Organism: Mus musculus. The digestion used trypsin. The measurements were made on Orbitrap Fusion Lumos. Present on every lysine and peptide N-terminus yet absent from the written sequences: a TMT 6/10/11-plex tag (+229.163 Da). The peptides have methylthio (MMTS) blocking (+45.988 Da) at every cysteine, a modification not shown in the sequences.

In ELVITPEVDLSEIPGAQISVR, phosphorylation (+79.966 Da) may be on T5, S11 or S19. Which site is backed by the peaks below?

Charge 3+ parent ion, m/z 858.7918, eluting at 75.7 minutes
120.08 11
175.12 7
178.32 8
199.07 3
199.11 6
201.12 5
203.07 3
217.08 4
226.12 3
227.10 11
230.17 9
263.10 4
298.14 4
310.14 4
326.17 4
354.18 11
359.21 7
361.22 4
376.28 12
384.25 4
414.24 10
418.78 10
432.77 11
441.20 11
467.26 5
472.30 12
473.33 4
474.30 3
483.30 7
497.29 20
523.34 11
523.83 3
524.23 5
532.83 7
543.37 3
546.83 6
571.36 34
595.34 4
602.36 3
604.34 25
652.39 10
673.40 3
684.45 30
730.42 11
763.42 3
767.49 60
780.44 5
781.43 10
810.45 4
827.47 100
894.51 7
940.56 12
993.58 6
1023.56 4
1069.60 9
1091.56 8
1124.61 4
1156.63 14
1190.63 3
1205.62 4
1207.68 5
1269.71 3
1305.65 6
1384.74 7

So it is T5: ELVIT(+79.97)PEVDLSEIPGAQISVR. Supporting ion data: b7 at 1091.56, y11 at 1156.63 and y13 at 1384.74. Fit: T5, not S11. The assignment to T5 agrees with y8 at 827.47, y9 at 940.56 and y11 at 1156.63, while the assignment to S19 does not.

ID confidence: 0.99
Fragment annotation: 175.12 y1; 199.07 internal-SE-H2O; 199.11 internal-PE-CO; 201.12 internal-LS; 217.08 internal-SE; 226.12 internal-PGA; 227.10 internal-PE; 230.17 cleaved tag; 326.17 internal-PEV; 354.18 internal-PGAQ; 359.21 b1; 361.22 y3; 414.24 y8 2+; 441.20 internal-PEVD; 467.26 internal-PGAQI; 472.30 b2; 474.30 y4; 543.37 a3; 571.36 b3; 602.36 y5; 673.40 y6; 684.45 b4; 730.42 y7; 767.49 b5-H3PO4; 810.45 y8-NH3; 827.47 y8; 940.56 y9; 993.58 b7-H3PO4; 1069.60 y10; 1091.56 b7; 1156.63 y11; 1190.63 b8; 1207.68 b9-H3PO4; 1269.71 y12; 1305.65 b9; 1384.74 y13